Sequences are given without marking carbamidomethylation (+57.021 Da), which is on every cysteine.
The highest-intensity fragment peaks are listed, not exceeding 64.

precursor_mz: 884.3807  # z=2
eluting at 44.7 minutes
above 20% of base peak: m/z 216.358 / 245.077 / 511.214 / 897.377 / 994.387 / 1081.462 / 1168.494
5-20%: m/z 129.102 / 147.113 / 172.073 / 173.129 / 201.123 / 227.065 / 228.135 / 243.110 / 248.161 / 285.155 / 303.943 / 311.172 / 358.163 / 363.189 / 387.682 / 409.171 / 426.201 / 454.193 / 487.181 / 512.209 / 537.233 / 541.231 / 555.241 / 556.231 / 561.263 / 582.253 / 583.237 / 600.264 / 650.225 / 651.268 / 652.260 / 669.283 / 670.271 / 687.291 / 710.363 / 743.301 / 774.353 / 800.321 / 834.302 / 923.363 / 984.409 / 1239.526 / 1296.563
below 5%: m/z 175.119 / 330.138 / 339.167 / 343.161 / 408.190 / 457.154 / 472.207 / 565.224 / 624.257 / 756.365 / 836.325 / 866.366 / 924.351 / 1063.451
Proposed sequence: EDLNGASPSPGGCYDTK, confident, 99%
Mods: only the fixed ones
Calculated monoisotopic mass: 1766.7417 Da
Precursor mass error: +2.9 ppm
Share of listed intensity explained: 68%
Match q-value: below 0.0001
Protein match: Phospholipase B-like 1 (Plbd1, Q8VCI0)
Protein positions: 478-494
Protein's organism: Mus musculus
Stretches of unproven order: E1-D2, G12-Y14
Annotated peaks: 129.10 [y1-H2O]; 147.11 [y1]; 172.07 [internal-NG]; 227.07 [b2-H2O]; 228.14 [internal-LN]; 243.11 [internal-NGA]; 245.08 [b2]; 248.16 [y2]; 285.16 [internal-LNG]; 330.14 [internal-NGAS]; 339.17 [internal-PSPG]; 343.16 [internal-DLN]; 358.16 [b3]; 363.19 [y3]; 454.19 [b4-H2O]; 472.21 [b4]; 511.21 [b5-H2O]; 541.23 [y10^2]; 582.25 [b6-H2O]; 583.24 [b6-NH3]; 600.26 [b6]; 650.23 [internal-PGGCYD]; 669.28 [b7-H2O]; 670.27 [b7-NH3]; 687.29 [b7]; 743.30 [y6]; 800.32 [y7]; 897.38 [y8]; 984.41 [y9]; 1063.45 [y10-H2O]; 1081.46 [y10]; 1168.49 [y11]; 1239.53 [y12]; 1296.56 [y13]

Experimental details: The sample under study is from Mus musculus. The sample was digested using trypsin. Spectra were acquired by HCD fragmentation; the instrument was Q Exactive HF-X.